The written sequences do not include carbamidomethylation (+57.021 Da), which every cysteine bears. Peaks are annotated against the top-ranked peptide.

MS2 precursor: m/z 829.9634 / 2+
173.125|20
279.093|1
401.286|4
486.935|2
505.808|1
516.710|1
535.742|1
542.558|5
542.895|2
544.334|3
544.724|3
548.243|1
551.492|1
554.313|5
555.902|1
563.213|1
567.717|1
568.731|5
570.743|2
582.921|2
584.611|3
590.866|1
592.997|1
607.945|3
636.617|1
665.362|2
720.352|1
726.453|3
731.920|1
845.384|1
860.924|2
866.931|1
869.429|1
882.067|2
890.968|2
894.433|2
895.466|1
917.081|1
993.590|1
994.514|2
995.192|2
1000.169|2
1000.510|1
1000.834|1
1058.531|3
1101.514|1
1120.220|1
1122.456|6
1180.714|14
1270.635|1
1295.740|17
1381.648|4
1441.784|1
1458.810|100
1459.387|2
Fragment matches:
m/z 401.286: y3 +IIR
m/z 726.453: y6 +PLD
m/z 505.808: y8++ +QR
m/z 1180.714: y10 +GI
m/z 590.866: y10++
m/z 1295.740: y11 +D
m/z 1458.810: y12 +Y
m/z 993.590: y8-NH3
m/z 1441.784: y12-NH3
Peptide candidates:
  SIYDGIQRPLDIIR: high
Precursor mass error: -1.8 ppm
Intensity explained: 56%
Bonds covered: 6 of 13
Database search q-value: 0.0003
Protein's organism: Cuniculiplasma divulgatum
Observed mass: 1657.912 Da
Order not shown by the fragments: S1-I2, G5-I6, Q7-R8, P9-D11, I12-R14

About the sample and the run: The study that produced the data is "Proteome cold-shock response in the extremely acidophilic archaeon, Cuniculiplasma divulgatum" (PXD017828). The biological source of the sample is Cuniculiplasma divulgatum. Conditions of this sample: strain: S5 (JCM 30642T); material: cells; medium: modified DSMZ medium 88. The protease used was trypsin.